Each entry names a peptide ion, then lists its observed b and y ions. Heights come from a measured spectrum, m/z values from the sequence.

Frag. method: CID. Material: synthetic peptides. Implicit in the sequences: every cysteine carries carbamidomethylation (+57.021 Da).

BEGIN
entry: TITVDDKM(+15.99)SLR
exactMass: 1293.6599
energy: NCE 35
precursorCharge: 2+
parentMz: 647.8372
215.139 | 7 b(2)
288.203 | 6 y(2)
316.187 | 11 b(3)
375.235 | 6 y(3)
383.200 | 4 y(6)^2
387.206 | 4 b(7)^2
415.255 | 4 b(4)
440.713 | 7 y(7)^2
460.723 | 4 b(8)^2
490.247 | 11 y(8)^2
504.239 | 26 b(9)^2
522.270 | 19 y(4)
530.282 | 13 b(5)
540.771 | 100 y(9)^2
560.781 | 6 b(10)^2
597.313 | 11 y(10)^2
765.392 | 19 y(6)
880.419 | 31 y(7)
979.488 | 13 y(8)
1007.471 | 2 b(9)
1080.535 | 26 y(9)
1120.555 | 6 b(10)
END

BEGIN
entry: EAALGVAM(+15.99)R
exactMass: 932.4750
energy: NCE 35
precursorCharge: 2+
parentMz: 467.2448
175.119 | 4 y(1)
201.087 | 3 b(2)
272.124 | 9 b(3)
322.154 | 9 y(2)
331.686 | 16 y(6)^2
367.205 | 37 y(7)^2
385.208 | 13 b(4)
393.191 | 79 y(3)
442.230 | 3 b(5)
492.260 | 15 y(4)
541.298 | 8 b(6)
549.281 | 100 y(5)
612.335 | 2 b(7)
662.365 | 13 y(6)
733.403 | 8 y(7)
759.371 | 2 b(8)
END

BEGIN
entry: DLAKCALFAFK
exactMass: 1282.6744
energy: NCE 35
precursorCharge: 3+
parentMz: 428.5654
183.113 | 2 y(3)^2
229.118 | 15 b(2)
256.647 | 12 y(4)^2
294.181 | 4 y(2)
300.155 | 2 b(3)
313.189 | 4 y(5)^2
330.163 | 7 b(6)^2
365.218 | 14 y(3)
386.705 | 33 b(7)^2
460.239 | 7 b(8)^2
492.770 | 5 y(8)^2
495.758 | 2 b(9)^2
512.287 | 60 y(4)
528.289 | 100 y(9)^2
584.831 | 3 y(10)^2
625.371 | 4 y(5)
659.318 | 18 b(6)
772.402 | 8 b(7)
END